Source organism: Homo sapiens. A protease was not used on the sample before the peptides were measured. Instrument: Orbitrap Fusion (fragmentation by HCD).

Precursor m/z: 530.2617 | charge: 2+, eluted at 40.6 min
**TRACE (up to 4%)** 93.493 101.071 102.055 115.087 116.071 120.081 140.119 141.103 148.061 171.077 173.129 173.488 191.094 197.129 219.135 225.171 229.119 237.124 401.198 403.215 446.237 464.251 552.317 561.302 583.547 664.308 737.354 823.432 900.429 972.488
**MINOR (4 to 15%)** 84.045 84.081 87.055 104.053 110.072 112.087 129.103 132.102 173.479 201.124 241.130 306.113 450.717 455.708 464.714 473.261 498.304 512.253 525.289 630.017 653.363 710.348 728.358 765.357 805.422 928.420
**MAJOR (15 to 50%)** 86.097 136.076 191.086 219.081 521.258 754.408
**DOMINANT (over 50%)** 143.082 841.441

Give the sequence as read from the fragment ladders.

Precursor record: m/z 530.2617 | charge 2+ | neutral mass 1058.509 Da.

y-ion series, C-terminus onward, starting at 19.018 (water plus a proton):
y1 132.102: +113.084 = L/I
y? 552.317: +420.215 = an open gap
y? 653.363: +101.046 = T
y? 754.408: +101.045 = T
y? 841.441: +87.033 = S
y? 972.488: +131.047 = M
Last y ion to MH+: 87.03 = S

From a start of one proton (1.007), the b ions read from the N-terminal end:
b2 219.081: +218.074 = maybe A + M(+15.99), or M + S; order not shown
b3 306.113: +87.032 = S
b? 664.308: +358.195 = an open gap
b? 765.357: +101.049 = T
b? 928.420: +163.063 = Y
MH+ minus water minus the last b ion: 113.09 = L/I

b 664.308 plus y 552.317 differs from the neutral mass plus two protons by 156.10 = R

The peptide matched here is SMSTTRTYI; its mass is calculated as 1058.507 Da. Note that the steps do not separate L from I.

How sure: 99%
Explained peaks:
86.10,imm. L/I
104.05,imm. M
112.09,imm. R-NH3
132.10,y1
136.08,imm. Y
191.09,a2
219.08,b2
306.11,b3
446.24,internal STTR
455.71,b8-H2O++
464.71,b8++
521.26,p-H2O++
552.32,y4
653.36,y5
664.31,b6
754.41,y6
765.36,b7
823.43,y7-H2O
841.44,y7
900.43,a8
928.42,b8
972.49,y8